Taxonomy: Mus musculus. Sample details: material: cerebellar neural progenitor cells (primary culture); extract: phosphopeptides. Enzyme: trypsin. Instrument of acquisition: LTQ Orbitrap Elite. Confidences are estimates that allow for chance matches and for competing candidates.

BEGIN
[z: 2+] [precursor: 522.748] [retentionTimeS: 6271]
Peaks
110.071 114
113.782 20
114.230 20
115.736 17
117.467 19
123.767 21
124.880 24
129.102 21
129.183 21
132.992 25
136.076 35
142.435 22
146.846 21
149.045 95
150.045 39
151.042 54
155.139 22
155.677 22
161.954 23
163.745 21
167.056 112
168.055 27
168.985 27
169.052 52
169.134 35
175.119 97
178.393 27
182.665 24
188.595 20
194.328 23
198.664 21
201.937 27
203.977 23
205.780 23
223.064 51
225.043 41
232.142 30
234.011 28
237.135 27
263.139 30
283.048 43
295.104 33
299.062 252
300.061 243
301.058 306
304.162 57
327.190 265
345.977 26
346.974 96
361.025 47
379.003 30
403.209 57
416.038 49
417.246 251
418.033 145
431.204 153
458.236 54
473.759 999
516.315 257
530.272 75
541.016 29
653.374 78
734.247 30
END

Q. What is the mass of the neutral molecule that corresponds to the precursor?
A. That works out to 1043.481 Da: (m/z − 1.00728) × 2.

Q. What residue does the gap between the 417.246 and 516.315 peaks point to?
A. Gap: 99.069 | Match: valine (V) | Residue mass: 99.068

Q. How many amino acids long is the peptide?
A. The peptide has 8 residues.

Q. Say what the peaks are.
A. y1 +R (175.119); y2 +E (304.162); y3 +L (417.246); y4 +V (516.315); y5 +H (653.374); y5(2+) (327.190); b4-H3PO4 (431.204); b5-H3PO4 (530.272); p-H3PO4(2+) (473.759); int. HV (237.135); imm H (110.071)

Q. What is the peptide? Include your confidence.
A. [Gln->pyro-Glu]-QS[Phospho]IHVLER (98%)

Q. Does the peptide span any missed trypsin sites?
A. None present.

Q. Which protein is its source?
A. Oxysterol-binding protein-related protein 6 (Osbpl6, Q8BXR9), residues 34 to 41.